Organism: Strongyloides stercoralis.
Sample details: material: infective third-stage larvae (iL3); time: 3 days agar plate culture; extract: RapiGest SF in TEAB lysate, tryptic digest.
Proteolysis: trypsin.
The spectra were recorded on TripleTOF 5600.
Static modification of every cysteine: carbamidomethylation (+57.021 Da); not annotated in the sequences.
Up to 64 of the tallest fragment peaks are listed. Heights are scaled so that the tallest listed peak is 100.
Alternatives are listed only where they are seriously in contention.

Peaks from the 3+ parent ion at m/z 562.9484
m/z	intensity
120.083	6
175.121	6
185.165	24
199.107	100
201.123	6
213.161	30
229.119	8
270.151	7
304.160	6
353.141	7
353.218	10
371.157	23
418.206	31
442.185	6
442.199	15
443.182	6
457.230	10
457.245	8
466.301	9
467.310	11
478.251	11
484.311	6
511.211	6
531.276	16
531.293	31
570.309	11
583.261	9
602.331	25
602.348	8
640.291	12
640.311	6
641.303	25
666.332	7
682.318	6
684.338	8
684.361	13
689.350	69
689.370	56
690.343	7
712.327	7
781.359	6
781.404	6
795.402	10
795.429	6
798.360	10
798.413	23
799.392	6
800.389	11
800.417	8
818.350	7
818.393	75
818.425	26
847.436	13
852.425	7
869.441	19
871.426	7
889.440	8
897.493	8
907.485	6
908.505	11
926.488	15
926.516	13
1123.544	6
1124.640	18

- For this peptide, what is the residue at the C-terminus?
  Arginine [R].

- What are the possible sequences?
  {"LVEDLNNAESAINER": "99%"}

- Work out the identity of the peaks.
  175.121 [y1], 304.160 [y2], 418.206 [y3], 531.293 [y4], 602.331 [y5], 689.350 [y6], 818.393 [y7], 889.440 [y8], 213.161 [b2], 457.230 [b4], 570.309 [b5], 684.361 [b6], 798.413 [b7], 869.441 [b8], 800.389 [y7-H2O], 871.426 [y8-H2O], 781.359 [b7-NH3], 852.425 [b8-NH3], 185.165 [a2], 201.123 [internal VE-CO], 229.119 [internal VE]